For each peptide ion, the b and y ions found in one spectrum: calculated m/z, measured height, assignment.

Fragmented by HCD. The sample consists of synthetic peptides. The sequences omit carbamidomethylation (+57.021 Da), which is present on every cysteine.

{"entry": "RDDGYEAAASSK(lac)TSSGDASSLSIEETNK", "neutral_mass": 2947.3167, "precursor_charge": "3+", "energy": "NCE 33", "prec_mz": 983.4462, "ions": {"147.11": [14, "y1"], "181.61": [100, "y3 2+"], "261.16": [30, "y2"], "362.20": [16, "y3"], "387.16": [20, "b3"], "491.25": [22, "y4"], "620.29": [31, "y5"], "733.37": [29, "y6"], "736.29": [35, "b6"], "807.33": [46, "b7"], "820.40": [54, "y7"], "878.36": [78, "b8"], "921.39": [15, "b18 2+"], "949.40": [54, "b9"], "1008.42": [14, "b20 2+"], "1020.52": [29, "y9"], "1036.43": [34, "b10"], "1107.55": [31, "y10"], "1123.47": [34, "b11"], "1178.59": [24, "y11"], "1323.58": [37, "b12"], "1350.64": [38, "y13"], "1524.70": [22, "y15"], "1625.75": [21, "y16"]}}

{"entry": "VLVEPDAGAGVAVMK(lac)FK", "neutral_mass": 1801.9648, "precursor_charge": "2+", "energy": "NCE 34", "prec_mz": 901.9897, "ions": {"147.11": [9, "y1"], "213.16": [100, "b2"], "294.18": [12, "y2"], "312.23": [19, "b3"], "441.27": [6, "b4"], "494.30": [15, "y3"], "625.34": [24, "y4"], "681.86": [9, "y13 2+"], "724.41": [13, "y5"], "795.44": [27, "y6"], "894.51": [4, "y7"], "951.53": [25, "y8"], "1022.57": [11, "y9"], "1079.57": [21, "b12"], "1079.59": [21, "y10"], "1150.63": [16, "y11"], "1265.66": [11, "y12"], "1362.71": [50, "y13"], "1491.75": [4, "y14"], "1590.82": [3, "y15"]}}

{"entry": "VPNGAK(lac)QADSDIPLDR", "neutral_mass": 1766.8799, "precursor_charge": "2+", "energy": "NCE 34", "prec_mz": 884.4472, "ions": {"175.12": [66, "y1"], "197.13": [6, "b2"], "290.15": [5, "y2"], "403.23": [4, "y3"], "500.28": [100, "y4"], "613.37": [56, "y5"], "728.39": [6, "y6"], "815.43": [37, "y7"], "930.45": [28, "y8"], "1001.49": [55, "y9"], "1129.55": [47, "y10"], "1329.66": [31, "y11"], "1400.70": [10, "y12"], "1457.72": [26, "y13"]}}

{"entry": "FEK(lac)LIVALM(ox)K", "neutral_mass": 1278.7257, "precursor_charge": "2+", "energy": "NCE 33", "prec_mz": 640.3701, "ions": {"147.11": [19, "y1"], "277.12": [25, "b2"], "294.15": [47, "y2"], "407.23": [25, "y3"], "477.23": [100, "b3"], "478.27": [47, "y4"], "502.31": [8, "y8 2+"], "577.34": [53, "y5"], "590.32": [16, "b4"], "690.42": [51, "y6"], "703.40": [4, "b5"], "803.51": [47, "y7"], "1003.62": [29, "y8"], "1133.63": [6, "b9"]}}

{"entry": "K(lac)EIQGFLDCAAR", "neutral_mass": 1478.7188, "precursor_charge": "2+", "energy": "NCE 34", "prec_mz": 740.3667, "ions": {"175.12": [18, "y1"], "246.16": [6, "y2"], "317.19": [4, "y3"], "330.17": [100, "b2"], "443.25": [46, "b3"], "571.31": [3, "b4"], "628.33": [1, "b5"], "775.40": [2, "b6"], "909.42": [23, "y8"]}}

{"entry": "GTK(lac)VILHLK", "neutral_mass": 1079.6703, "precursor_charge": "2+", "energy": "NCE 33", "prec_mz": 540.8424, "ions": {"147.11": [43, "y1"], "159.08": [17, "b2"], "260.20": [54, "y2"], "359.19": [42, "b3"], "397.26": [60, "y3"], "458.26": [14, "b4"], "461.81": [33, "y7 2+"], "467.79": [3, "b8 2+"], "510.34": [49, "y4"], "512.33": [5, "y8 2+"], "571.34": [7, "b5"], "623.42": [100, "y5"], "722.49": [100, "y6"], "821.49": [7, "b7"], "922.61": [38, "y7"], "934.57": [4, "b8"]}}

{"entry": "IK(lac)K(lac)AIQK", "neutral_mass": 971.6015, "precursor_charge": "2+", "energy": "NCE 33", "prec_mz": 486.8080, "ions": {"147.11": [33, "y1"], "230.15": [1, "y4 2+"], "275.17": [22, "y2"], "314.21": [25, "b2"], "388.26": [15, "y3"], "430.27": [21, "y6 2+"], "459.29": [26, "y4"], "514.32": [23, "b3"], "585.36": [31, "b4"], "659.41": [100, "y5"], "698.44": [5, "b5"], "859.52": [75, "y6"]}}

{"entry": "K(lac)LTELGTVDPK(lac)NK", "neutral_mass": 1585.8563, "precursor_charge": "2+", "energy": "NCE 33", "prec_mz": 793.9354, "ions": {"147.11": [7, "y1"], "261.16": [8, "y2"], "314.21": [25, "b2"], "415.26": [22, "b3"], "461.27": [6, "y3"], "544.30": [10, "b4"], "558.32": [100, "y4"], "657.38": [2, "b5"], "673.35": [15, "y5"], "772.42": [5, "y6"], "873.47": [7, "y7"], "930.49": [37, "y8"], "1043.57": [17, "y9"], "1172.62": [8, "y10"], "1273.66": [23, "y11"], "1386.75": [3, "y12"]}}

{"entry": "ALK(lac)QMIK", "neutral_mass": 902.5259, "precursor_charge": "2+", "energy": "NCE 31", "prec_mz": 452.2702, "ions": {"147.11": [45, "y1"], "185.13": [24, "b2"], "260.20": [13, "y2"], "360.21": [10, "y5 2+"], "379.22": [2, "b6 2+"], "385.24": [11, "b3"], "391.24": [14, "y3"], "416.75": [21, "y6 2+"], "513.30": [8, "b4"], "519.30": [20, "y4"], "644.34": [6, "b5"], "719.41": [100, "y5"], "757.43": [2, "b6"], "832.50": [9, "y6"]}}

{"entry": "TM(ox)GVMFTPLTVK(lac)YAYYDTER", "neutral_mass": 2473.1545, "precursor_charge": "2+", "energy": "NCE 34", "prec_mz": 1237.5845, "ions": {"175.12": [46, "y1"], "249.09": [30, "b2"], "306.11": [29, "b3"], "405.18": [36, "b4"], "405.21": [33, "y3"], "683.29": [13, "b6"], "683.30": [13, "y5"], "846.36": [15, "y6"], "917.40": [10, "y7"], "1080.46": [24, "y8"], "1280.58": [19, "y9"], "1379.65": [11, "y10"], "1480.70": [27, "y11"], "1690.83": [100, "y13"], "1791.87": [21, "b15"], "1791.88": [21, "y14"], "1938.95": [10, "y15"]}}

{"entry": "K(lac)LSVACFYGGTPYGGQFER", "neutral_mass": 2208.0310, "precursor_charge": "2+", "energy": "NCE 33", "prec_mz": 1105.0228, "ions": {"175.12": [31, "y1"], "304.16": [7, "y2"], "314.21": [49, "b2"], "401.24": [56, "b3"], "451.23": [9, "y3"], "571.34": [4, "b5"], "636.31": [9, "y5"], "693.33": [15, "y6"], "856.39": [5, "y7"], "953.45": [100, "y8"], "1054.50": [11, "y9"], "1111.52": [34, "y10"], "1168.54": [89, "y11"], "1331.60": [68, "y12"], "1478.67": [44, "y13"]}}

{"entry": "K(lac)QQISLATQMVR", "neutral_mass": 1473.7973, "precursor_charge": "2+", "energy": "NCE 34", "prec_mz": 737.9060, "ions": {"175.12": [63, "y1"], "274.19": [17, "y2"], "329.18": [74, "b2"], "405.23": [3, "y3"], "457.24": [45, "b3"], "533.29": [7, "y4"], "570.32": [8, "b4"], "634.33": [22, "y5"], "705.37": [34, "y6"], "818.46": [27, "y7"], "905.49": [88, "y8"], "1018.57": [60, "y9"], "1146.63": [100, "y10"], "1274.69": [11, "y11"]}}

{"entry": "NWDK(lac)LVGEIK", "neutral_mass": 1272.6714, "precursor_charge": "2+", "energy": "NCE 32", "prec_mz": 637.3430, "ions": {"147.11": [46, "y1"], "260.20": [51, "y2"], "301.13": [37, "b2"], "365.18": [1, "b5 2+"], "389.24": [7, "y3"], "416.16": [14, "b3"], "429.77": [2, "y7 2+"], "443.23": [1, "b7 2+"], "446.26": [73, "y4"], "545.33": [47, "y5"], "580.32": [5, "y9 2+"], "616.27": [11, "b4"], "658.41": [44, "y6"], "729.36": [5, "b5"], "828.43": [3, "b6"], "858.53": [35, "y7"], "885.45": [1, "b7"], "973.56": [100, "y8"], "1014.49": [1, "b8"], "1127.57": [1, "b9"], "1159.64": [3, "y9"]}}

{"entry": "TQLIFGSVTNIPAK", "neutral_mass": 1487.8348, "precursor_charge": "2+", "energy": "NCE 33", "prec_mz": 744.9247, "ions": {"147.11": [9, "y1"], "218.15": [5, "y2"], "230.11": [100, "b2"], "315.20": [41, "y3"], "343.20": [60, "b3"], "428.29": [10, "y4"], "456.28": [5, "b4"], "542.33": [4, "y5"], "643.38": [8, "y6"], "742.45": [3, "y7"], "829.48": [5, "y8"], "886.50": [25, "y9"], "1033.57": [37, "y10"], "1146.65": [13, "y11"], "1259.74": [11, "y12"]}}